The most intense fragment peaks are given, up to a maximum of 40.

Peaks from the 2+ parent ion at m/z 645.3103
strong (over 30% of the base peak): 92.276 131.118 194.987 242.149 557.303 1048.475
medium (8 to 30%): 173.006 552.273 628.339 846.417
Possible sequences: {"LQSDSMAPVGER": "90%"}
Elemental formula: C52H88N16O20S
Error: -1.6 ppm
Intensity explained: 56%
From protein: Oxoglutarate/malate translocator (THAPSDRAFT_26366, B8C9Q9)
Residues: 137-148
Peak identities:
y5: 557.303
y6: 628.339
y8: 846.417
y10: 1048.475
b2: 242.149

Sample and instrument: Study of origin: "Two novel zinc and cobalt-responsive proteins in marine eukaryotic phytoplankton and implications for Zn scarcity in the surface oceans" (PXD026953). Sample conditions: organism: Thalassiosira pseudonana; strain: CCMP1335; material: whole cells; treatment: zinc added (no cobalt); time: log phase; medium: EDTA-buffered trace metal seawater medium. For digestion, trypsin was used. Spectrometer: Q Exactive.